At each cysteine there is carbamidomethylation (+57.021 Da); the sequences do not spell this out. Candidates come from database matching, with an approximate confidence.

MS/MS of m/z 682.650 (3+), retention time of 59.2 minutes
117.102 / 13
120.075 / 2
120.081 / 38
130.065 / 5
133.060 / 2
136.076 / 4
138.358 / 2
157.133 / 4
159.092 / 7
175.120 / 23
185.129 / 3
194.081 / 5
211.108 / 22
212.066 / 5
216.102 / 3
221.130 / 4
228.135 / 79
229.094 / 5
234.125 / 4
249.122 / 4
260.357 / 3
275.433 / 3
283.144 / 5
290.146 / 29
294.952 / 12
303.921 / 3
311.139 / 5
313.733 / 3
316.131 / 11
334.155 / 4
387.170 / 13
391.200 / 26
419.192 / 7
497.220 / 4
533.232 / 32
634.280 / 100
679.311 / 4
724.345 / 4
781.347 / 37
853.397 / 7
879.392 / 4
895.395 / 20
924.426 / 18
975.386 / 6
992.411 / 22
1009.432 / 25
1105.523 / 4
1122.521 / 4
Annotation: 634.280 -> y(5), 228.135 -> b(2), 120.081 -> F immonium, 781.347 -> y(6), 533.232 -> y(4), 290.146 -> y(2), 391.200 -> b(3), 1009.432 -> y(8), 175.120 -> y(1), 211.108 -> b(2)-NH3, 992.411 -> y(8)-NH3, 895.395 -> y(7), 924.426 -> b(7), 387.170 -> int. WEA, 316.131 -> int. WE, 159.092 -> W immonium, 853.397 -> b(6), 419.192 -> y(3), 283.144 -> int. YF-CO, 311.139 -> int. YF, 229.094 -> int. NN, 136.076 -> Y immonium, 497.220 -> int. YFW, 1122.521 -> y(9), 724.345 -> b(5), 334.155 -> int. FW, 157.133 -> int. AL-CO, 221.130 -> int. FT-CO, 249.122 -> int. FT, 185.129 -> int. AL
Plausible peptides:
* VQYFWEALNNFTNEDR (confident)
Modifications: none | Theoretical neutral mass: 2044.9279 Da | Share of listed intensity explained: 87% | Backbone bonds with an ion: 13 of 15 | Source protein: E3 ubiquitin-protein ligase HECTD3 (HECTD3, Q5T447) | Residues: 770-785

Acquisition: Source species: Homo sapiens. Enzyme used for proteolysis: trypsin. MS/MS fragmentation: HCD.